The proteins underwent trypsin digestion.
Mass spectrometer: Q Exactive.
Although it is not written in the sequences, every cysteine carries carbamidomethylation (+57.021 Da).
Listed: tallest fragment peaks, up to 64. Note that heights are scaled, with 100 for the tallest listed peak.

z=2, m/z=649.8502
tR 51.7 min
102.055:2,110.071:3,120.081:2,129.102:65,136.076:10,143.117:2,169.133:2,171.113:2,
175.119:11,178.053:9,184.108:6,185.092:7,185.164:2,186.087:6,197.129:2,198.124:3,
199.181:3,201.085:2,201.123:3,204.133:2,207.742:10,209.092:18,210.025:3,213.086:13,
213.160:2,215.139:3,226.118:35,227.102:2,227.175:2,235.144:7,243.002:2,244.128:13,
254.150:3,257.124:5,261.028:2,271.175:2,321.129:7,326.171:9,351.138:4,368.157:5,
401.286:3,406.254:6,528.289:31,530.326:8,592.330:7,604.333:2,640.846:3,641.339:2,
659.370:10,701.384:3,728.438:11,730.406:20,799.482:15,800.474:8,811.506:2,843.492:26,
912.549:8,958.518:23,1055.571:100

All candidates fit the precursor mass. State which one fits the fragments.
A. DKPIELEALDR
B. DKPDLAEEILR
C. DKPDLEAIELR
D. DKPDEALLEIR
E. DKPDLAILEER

Final answer: B, DKPDLAEEILR. b and y ions matched: 6 for A, 11 for B, 9 for C, 8 for D and 9 for E.

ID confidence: 99%
Annotation:
m/z 102.055: immonium E
m/z 175.119: y1
m/z 185.092: int. PD-CO
m/z 199.181: int. IL-CO
m/z 201.085: int. AE
m/z 213.086: int. PD
m/z 226.118: b2-H2O
m/z 227.102: b2-NH3
m/z 227.175: int. IL
m/z 244.128: b2
m/z 271.175: y2-NH3
m/z 326.171: int. PDL
m/z 401.286: y3
m/z 528.289: y9(2+)
m/z 530.326: y4
m/z 592.330: y10(2+)
m/z 640.846: prec-H2O(2+)
m/z 641.339: prec-NH3(2+)
m/z 659.370: y5
m/z 730.406: y6
m/z 843.492: y7
m/z 958.518: y8
m/z 1055.571: y9